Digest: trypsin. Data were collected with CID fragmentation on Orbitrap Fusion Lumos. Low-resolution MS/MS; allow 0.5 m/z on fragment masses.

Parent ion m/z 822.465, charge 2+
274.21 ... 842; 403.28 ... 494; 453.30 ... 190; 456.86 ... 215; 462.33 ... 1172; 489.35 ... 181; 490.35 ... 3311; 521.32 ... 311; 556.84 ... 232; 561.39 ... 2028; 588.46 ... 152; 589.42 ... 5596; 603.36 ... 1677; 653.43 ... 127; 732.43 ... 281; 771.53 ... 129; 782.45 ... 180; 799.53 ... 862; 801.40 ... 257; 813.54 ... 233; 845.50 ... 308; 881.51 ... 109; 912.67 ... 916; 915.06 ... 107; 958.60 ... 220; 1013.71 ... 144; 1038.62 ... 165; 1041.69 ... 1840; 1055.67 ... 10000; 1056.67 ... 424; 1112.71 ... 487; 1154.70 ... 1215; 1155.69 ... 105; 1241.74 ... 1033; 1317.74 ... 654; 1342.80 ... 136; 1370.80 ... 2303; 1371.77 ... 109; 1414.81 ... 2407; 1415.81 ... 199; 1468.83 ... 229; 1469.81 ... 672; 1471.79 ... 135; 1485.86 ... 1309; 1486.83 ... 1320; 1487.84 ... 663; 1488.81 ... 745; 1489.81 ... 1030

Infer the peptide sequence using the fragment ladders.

Neutral precursor mass: 1642.915 Da, from m/z 822.465 at charge 2+.

y series, C-terminal end first, starting from the mass of water plus a proton (19.018):
y2 274.21: +255.19 = a gap that fits R + V (order open)
y3 403.28: +129.07 = E
y5 603.36: +200.08 = a gap that fits A + E, or L/I + S, or T + V (order open)
y6 732.43: +129.07 = E
y7 845.50: +113.07 = L/I
y8 958.60: +113.10 = L/I
y9 1055.67: +97.07 = P
y10 1154.70: +99.03 = V
y11 1317.74: +163.04 = Y
How far from the last y ion to MH+? 326.18 = P with the terminal +229.16

b series (read from the N-terminus; start 1.007, a proton):
b2 490.35: +489.34 = a gap that fits E + M, or F + L/I, or L/I + M(+15.99), or P + Y, after taking off the terminal +229.16 (order open)
b3 589.42: +99.07 = V
b5 799.53: +210.11 = a gap that fits L/I + P (order open)
b6 912.67: +113.14 = L/I
b7 1041.69: +129.02 = E
b8 1112.71: +71.02 = A
b9 1241.74: +129.03 = E
b10 1370.80: +129.06 = E
b11 1469.81: +99.01 = V
Going from the last b ion to the whole peptide (MH+ minus water): 156.10 = R

Record: peptide [+229.1629]-PYVPLLEAEEVR, matched; mass 1642.913 Da, calculated. The masses do not tell L from I, so that choice is not read from the ladders.

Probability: 0.99
Fragment matches: 274.21 y2 | 403.28 y3 | 603.36 y5 | 732.43 y6 | 845.50 y7 | 958.60 y8 | 1055.67 y9 | 1154.70 y10 | 1317.74 y11 | 490.35 b2 | 589.42 b3 | 799.53 b5 | 912.67 b6 | 1041.69 b7 | 1112.71 b8 | 1241.74 b9 | 1370.80 b10 | 1469.81 b11 | 1038.62 y9-NH3 | 462.33 a2 | 561.39 a3 | 813.54 precursor-H2O^2 | 1056.67 y9 13C | 1155.69 y10 13C | 1371.77 b10 13C